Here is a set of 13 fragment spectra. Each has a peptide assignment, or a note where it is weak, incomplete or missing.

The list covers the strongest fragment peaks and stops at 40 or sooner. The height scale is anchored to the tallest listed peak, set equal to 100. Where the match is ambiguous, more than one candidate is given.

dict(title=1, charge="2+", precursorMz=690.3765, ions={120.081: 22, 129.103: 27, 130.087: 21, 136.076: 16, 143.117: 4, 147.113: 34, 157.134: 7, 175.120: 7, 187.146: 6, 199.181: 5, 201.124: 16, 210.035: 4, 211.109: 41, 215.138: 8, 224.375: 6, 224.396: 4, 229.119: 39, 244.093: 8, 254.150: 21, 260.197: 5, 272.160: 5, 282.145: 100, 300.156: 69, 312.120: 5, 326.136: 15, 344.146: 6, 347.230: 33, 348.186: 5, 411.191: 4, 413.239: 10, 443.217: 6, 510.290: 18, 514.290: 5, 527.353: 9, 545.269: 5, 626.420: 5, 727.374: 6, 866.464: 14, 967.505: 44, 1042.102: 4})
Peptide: (fo)-LSALTDQLYSLK
Chance of being right: 0.85
Competing matches: LS(fo)ALTDQLYSLK, probability 0.05
Positional isomers that this scan does not fully resolve.
Mods: formylation on the N-terminus | Chemical formula: C62H102N14O21 | Share of listed intensity explained: 78% | Protein match: CUE domain-containing protein (SMACR_05896, A0A8S8ZTY3) | Neutral mass: 1378.738 Da
Interpreted peaks for the first candidate: y1-18 (129.103), y1-17 (130.087), immonium Y (136.076), y1 (147.113), internal-LT-28 (187.146), a2 (201.124), b2-18 (211.109), internal-LT (215.138), b2 (229.119), internal-DQ (244.093), y2 (260.197), a3 (272.160), b3-18 (282.145), b3 (300.156), y3 (347.230), b4 (413.239), y4 (510.290), b5 (514.290), y7 (866.464), y8 (967.505)

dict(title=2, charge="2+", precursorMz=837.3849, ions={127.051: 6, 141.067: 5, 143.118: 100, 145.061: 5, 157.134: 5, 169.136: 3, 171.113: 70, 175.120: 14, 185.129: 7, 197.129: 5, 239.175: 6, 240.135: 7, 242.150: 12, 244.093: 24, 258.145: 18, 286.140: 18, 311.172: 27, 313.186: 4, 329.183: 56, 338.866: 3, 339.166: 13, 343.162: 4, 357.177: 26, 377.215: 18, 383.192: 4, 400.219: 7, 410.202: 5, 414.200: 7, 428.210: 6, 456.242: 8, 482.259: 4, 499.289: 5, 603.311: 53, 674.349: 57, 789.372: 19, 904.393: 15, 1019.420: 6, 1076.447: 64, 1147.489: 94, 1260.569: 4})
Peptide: AVAN(deam)GIAGDDDAPETTR
Chance of being right: 0.90
Mods: deamidation on N4 | Chemical formula: C67H108N20O30 | Share of listed intensity explained: 84% | Protein match: C2H2-type domain-containing protein (SMACR_02926, A0A8S8ZYW4) | Neutral mass: 1672.755 Da
Interpreted peaks: a2 (143.118), internal-IA-28 (157.134), b2 (171.113), y1 (175.120), internal-IA (185.129), b3 (242.150), internal-AN(deam)G (244.093), internal-VAN(deam) (286.140), a4 (329.183), b4-18 (339.166), internal-VAN(deam)G (343.162), b4 (357.177), y3 (377.215), b5 (414.200), y5 (603.311), y6 (674.349), y7 (789.372), y8 (904.393), y9 (1019.420), y10 (1076.447), y11 (1147.489), y12 (1260.569)

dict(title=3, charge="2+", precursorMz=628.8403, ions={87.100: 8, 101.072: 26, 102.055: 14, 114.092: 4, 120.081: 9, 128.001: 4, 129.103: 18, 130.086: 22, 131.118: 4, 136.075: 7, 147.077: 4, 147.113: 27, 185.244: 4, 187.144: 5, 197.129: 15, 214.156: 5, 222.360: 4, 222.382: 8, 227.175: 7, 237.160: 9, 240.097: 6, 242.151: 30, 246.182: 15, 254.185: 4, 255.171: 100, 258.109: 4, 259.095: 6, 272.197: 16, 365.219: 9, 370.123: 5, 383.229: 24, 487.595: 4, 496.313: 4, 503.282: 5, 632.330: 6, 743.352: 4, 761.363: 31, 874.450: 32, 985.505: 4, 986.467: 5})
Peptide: (fo)-ILQIEEEQVK
Chance of being right: 0.85
Mods: formylation on the N-terminus | Chemical formula: C55H93N13O20 | Share of listed intensity explained: 79% | Protein match: T-complex protein 1 subunit gamma (SMACR_02519, A0A8S8ZL63) | Neutral mass: 1255.666 Da
Interpreted peaks: immonium Q (101.072), immonium E (102.055), a1 (114.092), y1-18 (129.103), y1-17 (130.086), y1 (147.113), internal-LQ-28 (214.156), a2 (227.175), b2-18 (237.160), internal-EQ-18 (240.097), internal-LQ (242.151), y2 (246.182), b2 (255.171), internal-EQ (258.109), internal-EE (259.095), b3-18 (365.219), b3 (383.229), b4 (496.313), y4 (503.282), y5 (632.330), y6-18 (743.352), y6 (761.363), y7 (874.450)

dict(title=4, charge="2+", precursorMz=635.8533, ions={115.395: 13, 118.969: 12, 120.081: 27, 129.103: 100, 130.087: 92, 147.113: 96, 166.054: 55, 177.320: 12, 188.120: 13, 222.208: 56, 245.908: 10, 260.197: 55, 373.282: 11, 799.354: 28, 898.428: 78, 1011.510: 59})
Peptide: (fo)-RLQDEEVILK
Chance of being right: 0.40
Neutral mass: 1269.692 Da
Interpreted peaks: y1-18 (129.103), y1-17 (130.087), y1 (147.113), y2 (260.197), y3 (373.282), b6 (799.354), b7 (898.428), b8 (1011.510)

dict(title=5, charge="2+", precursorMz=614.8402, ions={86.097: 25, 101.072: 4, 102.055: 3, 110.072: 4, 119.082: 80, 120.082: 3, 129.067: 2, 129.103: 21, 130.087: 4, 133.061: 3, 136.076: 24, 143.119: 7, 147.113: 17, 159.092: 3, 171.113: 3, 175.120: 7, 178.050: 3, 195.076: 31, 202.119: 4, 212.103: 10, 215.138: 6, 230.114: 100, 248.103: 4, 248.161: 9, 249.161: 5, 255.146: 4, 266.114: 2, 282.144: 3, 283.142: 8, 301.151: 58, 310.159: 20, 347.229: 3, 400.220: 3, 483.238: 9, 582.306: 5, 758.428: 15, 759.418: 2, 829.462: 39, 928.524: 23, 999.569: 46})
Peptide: TQAVAGK(bio)VTK
Chance of being right: 0.90
Mods: biotinylation on K7 | Chemical formula: C53H93N15O16S | Share of listed intensity explained: 63% | Protein match: Elongation factor 1-alpha (TEF, Q09069) | Neutral mass: 1227.666 Da
Interpreted peaks: immonium Q (101.072), internal-AG (129.067), y1-18 (129.103), y1-17 (130.087), internal-AV-28 (143.119), y1 (147.113), internal-AV (171.113), a2 (202.119), b2-18 (212.103), b2 (230.114), y2 (248.161), b3-18 (283.142), b3 (301.151), y3 (347.229), b4 (400.220), internal-AGK(bio) (483.238), internal-VAGK(bio) (582.306), y5 (758.428), y6 (829.462), y7 (928.524), y8 (999.569)

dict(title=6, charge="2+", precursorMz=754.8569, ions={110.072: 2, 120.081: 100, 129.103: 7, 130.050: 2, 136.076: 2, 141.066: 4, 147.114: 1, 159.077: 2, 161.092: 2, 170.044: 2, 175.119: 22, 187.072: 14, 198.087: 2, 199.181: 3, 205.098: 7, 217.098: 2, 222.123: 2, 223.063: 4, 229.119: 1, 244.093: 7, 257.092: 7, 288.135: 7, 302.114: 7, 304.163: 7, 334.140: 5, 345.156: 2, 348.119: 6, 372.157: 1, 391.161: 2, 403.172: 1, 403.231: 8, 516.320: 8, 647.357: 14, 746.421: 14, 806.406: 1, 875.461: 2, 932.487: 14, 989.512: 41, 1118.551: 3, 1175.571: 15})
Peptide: (fo)-ASFGEGGEVMLVER
Chance of being right: 0.70
Competing matches: AS(fo)FGEGGEVMLVER, probability 0.15
Positional isomers that this scan does not fully resolve.
Protein match: Uncharacterized protein (SMACR_01282, A0A8S8ZXI4) | Neutral mass: 1507.699 Da
Interpreted peaks for the first candidate: immonium F (120.081), a2 (159.077), y1 (175.119), b2 (187.072), internal-FG (205.098), internal-EV (229.119), internal-GEG (244.093), y2 (304.163), b3 (334.140), b4 (391.161), y3 (403.231), y4 (516.320), y5 (647.357), y6 (746.421), y7 (875.461), y8 (932.487), y9 (989.512), y10 (1118.551), y11 (1175.571)

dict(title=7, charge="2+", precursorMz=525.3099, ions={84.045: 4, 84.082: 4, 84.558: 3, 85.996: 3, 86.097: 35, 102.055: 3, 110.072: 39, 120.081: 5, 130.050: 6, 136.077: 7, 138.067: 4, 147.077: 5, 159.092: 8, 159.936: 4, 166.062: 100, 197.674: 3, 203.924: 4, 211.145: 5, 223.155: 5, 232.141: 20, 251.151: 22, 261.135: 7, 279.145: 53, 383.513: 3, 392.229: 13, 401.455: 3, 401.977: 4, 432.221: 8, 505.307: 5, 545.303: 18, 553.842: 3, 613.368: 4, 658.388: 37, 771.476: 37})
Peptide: (fo)-HIILLAEGR
Chance of being right: 0.85
Mods: formylation on the N-terminus | Chemical formula: C47H80N14O13 | Share of listed intensity explained: 84% | Protein match: Adenosylhomocysteinase (SMACR_03032, A0A8S8ZTV9) | Neutral mass: 1048.605 Da
Interpreted peaks: immonium E-18 (84.045), immonium L/I (86.097), immonium E (102.055), immonium H (110.072), a1 (138.067), b1 (166.062), y2 (232.141), a2 (251.151), b2-18 (261.135), b2 (279.145), b3 (392.229), y4 (432.221), b4 (505.307), y5 (545.303), y6 (658.388), y7 (771.476)

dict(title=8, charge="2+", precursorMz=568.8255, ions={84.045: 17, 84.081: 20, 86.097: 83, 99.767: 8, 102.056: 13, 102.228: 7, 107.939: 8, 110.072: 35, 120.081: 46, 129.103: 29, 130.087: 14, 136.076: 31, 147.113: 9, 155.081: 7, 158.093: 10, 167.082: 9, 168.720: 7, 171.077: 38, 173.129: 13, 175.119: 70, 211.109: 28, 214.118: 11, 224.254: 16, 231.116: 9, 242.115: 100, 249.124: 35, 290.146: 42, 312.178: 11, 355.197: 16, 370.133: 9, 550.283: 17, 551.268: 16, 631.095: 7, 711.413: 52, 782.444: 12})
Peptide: (fo)-AAALAPRPVDK
Chance of being right: 0.80
Neutral mass: 1135.636 Da
Interpreted peaks: immonium K-17 (84.081), immonium L/I (86.097), y1-18 (129.103), y1-17 (130.087), y1 (147.113), b2 (171.077), a3 (214.118), b3 (242.115), b4 (355.197), y6 (711.413), y7 (782.444)

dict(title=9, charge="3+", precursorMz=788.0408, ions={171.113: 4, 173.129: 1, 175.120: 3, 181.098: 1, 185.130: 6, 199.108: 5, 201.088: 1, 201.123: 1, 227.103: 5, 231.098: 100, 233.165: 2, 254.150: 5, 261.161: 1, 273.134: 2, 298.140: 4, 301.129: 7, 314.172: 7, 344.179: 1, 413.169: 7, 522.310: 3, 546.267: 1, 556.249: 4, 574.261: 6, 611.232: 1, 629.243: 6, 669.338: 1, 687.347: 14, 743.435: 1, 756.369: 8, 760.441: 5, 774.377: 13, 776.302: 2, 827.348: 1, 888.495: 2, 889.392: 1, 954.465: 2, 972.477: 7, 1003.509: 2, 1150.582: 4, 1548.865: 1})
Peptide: HYSSVLSPTPEADTDFIASLPD
Chance of being right: 0.90
Mods: none | Chemical formula: C105H156N24O38 | Share of listed intensity explained: 85% | Protein match: Cut9 interacting protein Scn1 (SMACR_01680, A0A8S8ZYQ2) | Neutral mass: 2361.101 Da | Cleavage: one end was not made by the enzyme
Interpreted peaks: internal-PT-28 (171.113), internal-LS-28 (173.129), internal-PT-18 (181.098), internal-IA (185.130), internal-PT (199.108), internal-EA (201.088), internal-LS (201.123), internal-PE (227.103), y2 (231.098), internal-FI-28 (233.165), internal-FI (261.161), a2 (273.134), internal-PEA (298.140), b2 (301.129), y3 (344.179), internal-PEAD (413.169), a5 (546.267), b5-18 (556.249), b5 (574.261), internal-PEADTD (629.243), b6-18 (669.338), b6 (687.347), b7-18 (756.369), b7 (774.377), b9-18 (954.465), b9 (972.477)

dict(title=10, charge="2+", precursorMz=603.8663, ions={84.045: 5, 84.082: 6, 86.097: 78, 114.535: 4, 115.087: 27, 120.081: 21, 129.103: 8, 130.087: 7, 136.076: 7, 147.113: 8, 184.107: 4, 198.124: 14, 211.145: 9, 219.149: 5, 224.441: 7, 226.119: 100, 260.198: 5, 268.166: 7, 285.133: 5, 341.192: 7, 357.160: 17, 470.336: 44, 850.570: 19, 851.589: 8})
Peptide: PQMPGLIPLIK
Chance of being right: 0.99
Mods: none | Chemical formula: C57H99N13O13S | Share of listed intensity explained: 78% | Protein match: Glycosyl transferase family 1 domain-containing protein (SMACR_05699, A0A8S8ZNX9) | Neutral mass: 1205.718 Da | Cleavage: one end was not made by the enzyme
Interpreted peaks: immonium Q-17 (84.045), immonium K-17 (84.082), immonium L/I (86.097), y1-18 (129.103), y1-17 (130.087), y1 (147.113), a2 (198.124), internal-IP (211.145), b2 (226.119), y2 (260.198), internal-PGL (268.166), b3 (357.160), y4 (470.336), y8 (850.570)

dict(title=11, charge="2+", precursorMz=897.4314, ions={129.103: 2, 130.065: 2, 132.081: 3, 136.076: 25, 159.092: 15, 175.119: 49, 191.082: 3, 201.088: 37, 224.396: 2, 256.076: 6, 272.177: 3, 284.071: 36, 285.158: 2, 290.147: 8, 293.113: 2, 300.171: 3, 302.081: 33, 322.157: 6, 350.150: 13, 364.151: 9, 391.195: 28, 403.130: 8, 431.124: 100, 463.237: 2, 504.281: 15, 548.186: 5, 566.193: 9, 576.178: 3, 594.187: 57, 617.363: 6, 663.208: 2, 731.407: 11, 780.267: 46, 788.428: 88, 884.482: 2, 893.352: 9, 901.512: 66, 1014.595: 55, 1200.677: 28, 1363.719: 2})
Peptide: C(pyrocam)SAEYWLLGNLLTDR
Chance of being right: 0.70
Neutral mass: 1792.848 Da
Interpreted peaks: immonium Y (136.076), immonium W (159.092), y1 (175.119), internal-AE (201.088), internal-WL-28 (272.177), b3-18 (284.071), internal-LGN (285.158), y2 (290.147), internal-EY (293.113), internal-WL (300.171), b3 (302.081), internal-YW-28 (322.157), internal-YW (350.150), internal-AEY (364.151), y3 (391.195), a4 (403.130), b4 (431.124), internal-YWL (463.237), y4 (504.281), a5 (566.193), b5-18 (576.178), b5 (594.187), y5 (617.363), y6 (731.407), b6 (780.267), y7 (788.428), y8-17 (884.482), b7 (893.352), y8 (901.512), y9 (1014.595), y10 (1200.677)

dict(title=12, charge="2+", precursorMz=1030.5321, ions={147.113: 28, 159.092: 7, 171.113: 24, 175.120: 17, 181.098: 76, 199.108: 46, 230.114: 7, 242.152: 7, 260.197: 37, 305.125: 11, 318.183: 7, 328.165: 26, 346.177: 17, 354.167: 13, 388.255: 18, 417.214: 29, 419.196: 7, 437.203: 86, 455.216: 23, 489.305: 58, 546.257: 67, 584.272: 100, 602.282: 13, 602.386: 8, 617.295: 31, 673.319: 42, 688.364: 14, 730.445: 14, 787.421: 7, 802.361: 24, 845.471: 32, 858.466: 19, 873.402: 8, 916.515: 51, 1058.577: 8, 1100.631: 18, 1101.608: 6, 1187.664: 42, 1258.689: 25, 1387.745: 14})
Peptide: (fo)-DIPTFAEASAIADQITQLK
Chance of being right: 0.90
Mods: formylation on the N-terminus | Chemical formula: C91H146N22O32 | Share of listed intensity explained: 91% | Protein match: ATP synthase subunit gamma (SMACR_04615, A0A8S9A2K9) | Neutral mass: 2059.050 Da
Interpreted peaks: y1 (147.113), internal-PT-28 (171.113), internal-PT-18 (181.098), internal-PT (199.108), internal-TQ (230.114), internal-QI (242.152), y2 (260.197), internal-PTF-18 (328.165), internal-PTF (346.177), b3 (354.167), y3 (388.255), internal-PTFA (417.214), internal-FAEA (419.196), b4-18 (437.203), b4 (455.216), y4 (489.305), internal-PTFAE (546.257), b5-18 (584.272), b5 (602.282), y5 (602.386), internal-PTFAEA (617.295), b6 (673.319), y6 (730.445), b7 (802.361), y7 (845.471), b8 (873.402), y8 (916.515), y10 (1100.631), y11 (1187.664), y12 (1258.689), y13 (1387.745)

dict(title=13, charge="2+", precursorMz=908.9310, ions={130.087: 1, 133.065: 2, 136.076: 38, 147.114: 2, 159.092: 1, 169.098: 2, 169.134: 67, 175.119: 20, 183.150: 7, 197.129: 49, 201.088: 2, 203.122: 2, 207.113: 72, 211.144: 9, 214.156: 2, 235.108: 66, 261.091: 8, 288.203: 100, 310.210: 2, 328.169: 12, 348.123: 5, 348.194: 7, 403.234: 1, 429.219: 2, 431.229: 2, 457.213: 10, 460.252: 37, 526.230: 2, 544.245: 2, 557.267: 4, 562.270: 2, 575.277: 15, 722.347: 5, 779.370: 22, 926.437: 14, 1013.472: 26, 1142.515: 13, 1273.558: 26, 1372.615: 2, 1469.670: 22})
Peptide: AYLPVMESFGFN(deam)GDLR
Chance of being right: 0.99
Mods: deamidation on N12 | Chemical formula: C83H121N19O25S | Share of listed intensity explained: 97% | Protein match: Elongation factor 2 (SMACR_00852, A0A8S9A7J5) | Neutral mass: 1815.847 Da
Interpreted peaks: immonium Y (136.076), internal-PV-28 (169.134), y1 (175.119), internal-LP-28 (183.150), internal-PV (197.129), a2 (207.113), internal-LP (211.144), b2 (235.108), internal-ME (261.091), y2 (288.203), internal-LPV (310.210), internal-PVM (328.169), internal-MES (348.123), b3 (348.194), y3 (403.234), internal-PVME (457.213), y4 (460.252), internal-PVMES (544.245), y5-18 (557.267), y5 (575.277), y6 (722.347), y7 (779.370), y8 (926.437), y9 (1013.472), y10 (1142.515), y11 (1273.558), y12 (1372.615), y13 (1469.670)

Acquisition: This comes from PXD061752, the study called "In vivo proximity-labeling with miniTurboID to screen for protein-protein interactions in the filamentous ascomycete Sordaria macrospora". The sample was obtained from Sordaria macrospora. Mycelium grown 3 days in BMM, biotin pulse; lysis, Strep-Tactin affinity capture of biotinylated proteins, SDS-PAGE, in-gel trypsin digestion, C18 StageTips; nanoLC C18 on Q Exactive HF, data-dependent top10 HCD; MaxQuant LFQ. The enzyme used for digestion was trypsin. Mass spectrometer used: Q Exactive HF. Note that fragments of known charge are reported as if singly charged.